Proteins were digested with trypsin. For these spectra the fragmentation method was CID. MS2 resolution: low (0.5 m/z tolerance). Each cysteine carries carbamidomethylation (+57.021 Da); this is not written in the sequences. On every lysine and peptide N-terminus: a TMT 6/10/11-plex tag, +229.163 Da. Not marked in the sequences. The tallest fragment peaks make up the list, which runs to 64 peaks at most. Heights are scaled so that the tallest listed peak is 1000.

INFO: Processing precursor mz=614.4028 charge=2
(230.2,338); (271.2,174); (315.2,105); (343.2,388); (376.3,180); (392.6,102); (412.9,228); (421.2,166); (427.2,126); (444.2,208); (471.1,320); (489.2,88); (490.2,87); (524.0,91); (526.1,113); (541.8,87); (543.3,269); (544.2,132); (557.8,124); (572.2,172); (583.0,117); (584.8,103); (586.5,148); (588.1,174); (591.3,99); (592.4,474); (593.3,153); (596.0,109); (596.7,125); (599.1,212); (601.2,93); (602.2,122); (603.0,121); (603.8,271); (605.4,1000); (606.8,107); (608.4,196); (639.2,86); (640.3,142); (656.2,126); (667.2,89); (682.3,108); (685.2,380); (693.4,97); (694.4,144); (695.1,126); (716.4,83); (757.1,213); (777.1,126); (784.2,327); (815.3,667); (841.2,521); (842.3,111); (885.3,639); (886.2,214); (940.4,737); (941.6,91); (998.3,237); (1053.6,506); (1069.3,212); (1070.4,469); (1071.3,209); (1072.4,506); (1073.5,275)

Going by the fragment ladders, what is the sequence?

Precursor (2+) at m/z 614.4028: neutral mass 1226.791 Da.

In the y series, reading runs from the C-terminus and begins at water plus a proton (19.018):
y 444.2: +425.2 = a gap of unknown composition
y 543.3: +99.1 = V
y 656.2: +112.9 = L/I
y 757.1: +100.9 = T
y 885.3: +128.2 = Q
What is left from the last y ion to MH+: 342.5 = L/I with the terminal +229.16

b ladder, starting at 1.007 for a proton, read from the N-terminus:
b1 343.2: +342.2 = L/I with the terminal +229.16
b2 471.1: +127.9 = Q
b3 572.2: +101.1 = T
b4 685.2: +113.0 = L/I
b5 784.2: +99.0 = V
b6 841.2: +57.0 = G
b7 940.4: +99.2 = V
b8 1053.6: +113.2 = L/I
Mass difference, last b ion to MH+ minus H2O: 156.2 = R

Answer: the peptide is LQTLVGVLR, with calculated mass 1226.791 Da. The ladders do not distinguish L from I.

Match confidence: 0.99
Identified fragments:
m/z 343.2: b1
m/z 444.2: y4
m/z 471.1: b2
m/z 526.1: y5-NH3
m/z 543.3: y5
m/z 572.2: b3
m/z 605.4: p-H2O++
m/z 639.2: y6-NH3
m/z 656.2: y6
m/z 667.2: b4-H2O
m/z 685.2: b4
m/z 757.1: y7
m/z 784.2: b5
m/z 841.2: b6
m/z 842.3: b6 13C
m/z 885.3: y8
m/z 886.2: y8 13C
m/z 940.4: b7
m/z 1053.6: b8